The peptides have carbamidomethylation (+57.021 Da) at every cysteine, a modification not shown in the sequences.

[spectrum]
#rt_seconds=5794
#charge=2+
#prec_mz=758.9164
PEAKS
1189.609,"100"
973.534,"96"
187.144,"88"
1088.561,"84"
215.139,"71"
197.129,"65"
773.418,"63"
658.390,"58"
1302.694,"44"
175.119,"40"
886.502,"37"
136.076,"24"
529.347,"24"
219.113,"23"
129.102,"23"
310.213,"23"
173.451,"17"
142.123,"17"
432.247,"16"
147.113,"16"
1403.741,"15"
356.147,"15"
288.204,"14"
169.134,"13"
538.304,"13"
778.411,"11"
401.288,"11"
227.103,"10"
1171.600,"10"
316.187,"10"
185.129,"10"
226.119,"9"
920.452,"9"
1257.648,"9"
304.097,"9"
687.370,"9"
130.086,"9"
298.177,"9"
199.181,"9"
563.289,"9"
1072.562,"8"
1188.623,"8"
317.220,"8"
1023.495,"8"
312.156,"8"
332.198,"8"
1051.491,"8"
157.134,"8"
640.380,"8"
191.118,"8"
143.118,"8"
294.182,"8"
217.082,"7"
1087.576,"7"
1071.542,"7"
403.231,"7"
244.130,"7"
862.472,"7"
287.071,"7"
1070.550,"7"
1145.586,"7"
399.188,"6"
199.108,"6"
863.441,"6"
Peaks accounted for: 175.12 y1 | 288.20 y2 | 401.29 y3 | 529.35 y4 | 658.39 y5 | 773.42 y6 | 886.50 y7 | 973.53 y8 | 1088.56 y9 | 1189.61 y10 | 1302.69 y11 | 1403.74 y12 | 215.14 b2 | 640.38 y5-H2O | 1070.55 y9-H2O | 1071.54 y9-NH3 | 1171.60 y10-H2O | 197.13 b2-H2O | 310.21 b3-H2O | 187.14 a2 | 217.08 int. TN[Deamidated] | 298.18 int. TLT-H2O | 316.19 int. TLT
Candidate: ITLTN[Deamidated]SLDEQLIR (0.99)
Elemental formula: C65H113N17O24
Calculated monoisotopic mass: 1515.8144 Da
Share of listed intensity explained: 67%
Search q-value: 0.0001
Species: Fusobacterium nucleatum
Residues the ladder does not order: none

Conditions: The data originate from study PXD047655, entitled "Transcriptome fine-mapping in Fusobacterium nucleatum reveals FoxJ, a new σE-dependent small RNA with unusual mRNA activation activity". Organism: Fusobacterium nucleatum subsp. nucleatum ATCC 23726. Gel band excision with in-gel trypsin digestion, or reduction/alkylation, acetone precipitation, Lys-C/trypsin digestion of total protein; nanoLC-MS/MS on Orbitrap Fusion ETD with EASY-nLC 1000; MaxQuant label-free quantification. Conditions of this sample: strain: ATCC 23726; material: cells; genome: NZ_CP028109.1. The protein sample was treated with trypsin for digestion. Peptides were fragmented with HCD and the spectra were recorded on Orbitrap Fusion.